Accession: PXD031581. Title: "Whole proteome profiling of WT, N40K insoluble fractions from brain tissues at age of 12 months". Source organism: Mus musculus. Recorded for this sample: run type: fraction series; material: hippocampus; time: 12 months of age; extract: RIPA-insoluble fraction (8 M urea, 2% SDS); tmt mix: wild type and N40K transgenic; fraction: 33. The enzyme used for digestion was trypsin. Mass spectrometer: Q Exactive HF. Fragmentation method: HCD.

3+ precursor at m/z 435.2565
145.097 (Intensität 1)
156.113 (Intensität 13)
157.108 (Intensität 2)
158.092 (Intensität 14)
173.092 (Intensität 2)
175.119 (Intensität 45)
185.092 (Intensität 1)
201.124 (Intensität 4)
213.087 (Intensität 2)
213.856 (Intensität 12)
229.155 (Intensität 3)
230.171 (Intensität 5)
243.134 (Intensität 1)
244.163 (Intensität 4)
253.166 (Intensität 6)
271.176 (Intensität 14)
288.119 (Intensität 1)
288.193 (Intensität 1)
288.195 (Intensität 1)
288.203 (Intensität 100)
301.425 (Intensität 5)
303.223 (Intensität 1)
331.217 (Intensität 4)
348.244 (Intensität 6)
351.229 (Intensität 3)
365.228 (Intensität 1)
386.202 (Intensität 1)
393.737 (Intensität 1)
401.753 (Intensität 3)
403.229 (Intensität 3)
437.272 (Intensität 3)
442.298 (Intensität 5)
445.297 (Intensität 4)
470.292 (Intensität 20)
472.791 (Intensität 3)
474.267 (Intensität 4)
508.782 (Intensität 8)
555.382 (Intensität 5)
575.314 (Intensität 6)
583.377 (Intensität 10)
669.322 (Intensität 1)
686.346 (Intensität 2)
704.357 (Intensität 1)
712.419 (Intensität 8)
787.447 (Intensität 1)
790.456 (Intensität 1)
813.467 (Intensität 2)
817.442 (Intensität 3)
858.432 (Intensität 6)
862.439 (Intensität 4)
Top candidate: (tmt)-TRLETADLR
How sure: very strong, 99%
Molecular formula: C52[13C]4H99N16[15N]O18
Backbone bonds with an ion: 8 of 8
From protein: Laminin subunit alpha-2 (Lama2, Q60675)
Species: Mus musculus
Measured neutral mass: 1302.748 Da
Peak annotations:
145.097 (Intensität 1) int. TA-CO
156.113 (Intensität 13) none
157.108 (Intensität 2) y1-H2O+
158.092 (Intensität 14) y1-NH3+
173.092 (Intensität 2) int. TA
175.119 (Intensität 45) y1+
185.092 (Intensität 1) none
201.124 (Intensität 4) none
213.087 (Intensität 2) none
213.856 (Intensität 12) none
229.155 (Intensität 3) none
230.171 (Intensität 5) cleaved tag
243.134 (Intensität 1) int. LE
244.163 (Intensität 4) b2++
253.166 (Intensität 6) none
271.176 (Intensität 14) y2-NH3+
288.119 (Intensität 1) int. TAD
288.193 (Intensität 1) none
288.195 (Intensität 1) none
288.203 (Intensität 100) y2+
301.425 (Intensität 5) none
303.223 (Intensität 1) a1+
331.217 (Intensität 4) b1+
348.244 (Intensität 6) none
351.229 (Intensität 3) none
365.228 (Intensität 1) b4++
386.202 (Intensität 1) y3-NH3+
393.737 (Intensität 1) none
401.753 (Intensität 3) none
403.229 (Intensität 3) y3+
437.272 (Intensität 3) none
442.298 (Intensität 5) none
445.297 (Intensität 4) none
470.292 (Intensität 20) b2-NH3+
472.791 (Intensität 3) none
474.267 (Intensität 4) y4+
508.782 (Intensität 8) b7++
555.382 (Intensität 5) none
575.314 (Intensität 6) y5+
583.377 (Intensität 10) b3-NH3+
669.322 (Intensität 1) none
686.346 (Intensität 2) y6-H2O+
704.357 (Intensität 1) y6+
712.419 (Intensität 8) b4-NH3+
787.447 (Intensität 1) none
790.456 (Intensität 1) none
813.467 (Intensität 2) b5-NH3+
817.442 (Intensität 3) y7+
858.432 (Intensität 6) none
862.439 (Intensität 4) none